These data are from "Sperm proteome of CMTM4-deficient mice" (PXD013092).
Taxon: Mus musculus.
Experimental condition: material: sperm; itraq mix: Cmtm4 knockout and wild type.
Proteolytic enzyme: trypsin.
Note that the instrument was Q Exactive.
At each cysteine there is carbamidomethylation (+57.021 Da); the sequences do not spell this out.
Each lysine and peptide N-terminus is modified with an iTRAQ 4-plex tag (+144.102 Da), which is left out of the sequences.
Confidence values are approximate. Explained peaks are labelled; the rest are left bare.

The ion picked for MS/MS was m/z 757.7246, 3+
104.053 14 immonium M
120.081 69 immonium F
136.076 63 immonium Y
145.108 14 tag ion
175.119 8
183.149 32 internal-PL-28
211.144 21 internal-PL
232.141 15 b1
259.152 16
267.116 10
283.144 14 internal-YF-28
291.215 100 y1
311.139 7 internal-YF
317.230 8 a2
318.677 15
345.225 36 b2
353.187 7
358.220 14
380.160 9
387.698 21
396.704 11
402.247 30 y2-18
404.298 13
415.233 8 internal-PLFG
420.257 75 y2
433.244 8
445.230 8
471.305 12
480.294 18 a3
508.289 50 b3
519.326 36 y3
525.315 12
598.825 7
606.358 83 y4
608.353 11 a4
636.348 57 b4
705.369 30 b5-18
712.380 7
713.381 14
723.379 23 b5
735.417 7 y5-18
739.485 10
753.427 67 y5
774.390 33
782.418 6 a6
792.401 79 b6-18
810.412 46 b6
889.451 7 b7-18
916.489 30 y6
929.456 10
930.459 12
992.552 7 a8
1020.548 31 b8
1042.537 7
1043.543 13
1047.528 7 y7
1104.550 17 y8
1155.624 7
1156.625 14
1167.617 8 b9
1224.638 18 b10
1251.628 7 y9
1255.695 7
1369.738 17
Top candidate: SIYQSSPLFGMYFSVEK (confidence 99%)
Elemental formula: C101[13C]6H159N21[15N]2O29S
Theoretical neutral mass: 2270.1537 Da
Error: -0.8 ppm
Share of listed intensity explained: 78%
Bonds covered: 15 of 16
Protein match: Mitochondrial amidoxime reducing component 2 (Mtarc2, Q922Q1)
Position in protein: 307-323
Observed mass: 2270.152 Da